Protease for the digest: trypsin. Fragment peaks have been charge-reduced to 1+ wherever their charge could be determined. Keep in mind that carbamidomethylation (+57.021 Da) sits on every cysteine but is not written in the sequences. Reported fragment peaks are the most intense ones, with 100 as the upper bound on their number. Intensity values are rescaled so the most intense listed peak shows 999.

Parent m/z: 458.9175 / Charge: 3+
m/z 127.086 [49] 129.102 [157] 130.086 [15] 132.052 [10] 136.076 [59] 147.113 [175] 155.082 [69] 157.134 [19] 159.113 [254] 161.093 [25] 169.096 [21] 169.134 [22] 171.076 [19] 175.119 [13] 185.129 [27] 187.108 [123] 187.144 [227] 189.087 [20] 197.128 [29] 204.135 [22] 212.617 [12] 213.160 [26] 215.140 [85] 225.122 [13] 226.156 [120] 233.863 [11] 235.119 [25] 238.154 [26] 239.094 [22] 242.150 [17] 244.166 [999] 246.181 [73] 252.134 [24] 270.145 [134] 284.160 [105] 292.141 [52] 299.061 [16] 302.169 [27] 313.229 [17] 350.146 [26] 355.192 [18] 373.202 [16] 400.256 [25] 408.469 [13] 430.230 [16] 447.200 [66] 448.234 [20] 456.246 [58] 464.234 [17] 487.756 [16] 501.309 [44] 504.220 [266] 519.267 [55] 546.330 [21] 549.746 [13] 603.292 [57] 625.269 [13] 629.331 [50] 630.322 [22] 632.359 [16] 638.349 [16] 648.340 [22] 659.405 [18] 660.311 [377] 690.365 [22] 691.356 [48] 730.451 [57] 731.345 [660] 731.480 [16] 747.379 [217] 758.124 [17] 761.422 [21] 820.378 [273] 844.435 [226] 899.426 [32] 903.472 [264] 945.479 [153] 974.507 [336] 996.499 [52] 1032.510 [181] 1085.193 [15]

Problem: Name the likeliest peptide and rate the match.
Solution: VSTLAGVGPHPDPK
Estimated probability: 0.99

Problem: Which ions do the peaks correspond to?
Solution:
244.17 → y2
974.51 → y10
903.47 → y9
159.11 → a2
747.38 → y7
147.11 → y1
129.10 → y1-H2O
270.15 → b3-H2O
187.11 → b2
226.16 → y2-H2O
447.20 → int PHPD
456.25 → y4
292.14 → int GPH
629.33 → y13-H2O²⁺
350.15 → int HPD
690.37 → y6
169.10 → b2-H2O
242.15 → int LAG
487.76 → y10²⁺
130.09 → y1-NH3

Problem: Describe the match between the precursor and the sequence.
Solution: Referenced to the computed m/z of 458.9174, the error is +0.3 ppm.

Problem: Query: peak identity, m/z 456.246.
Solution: m/z 456.246 is identified as y4, representing the last 4 residues (PDPK), charge 1+.

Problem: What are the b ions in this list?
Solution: b2.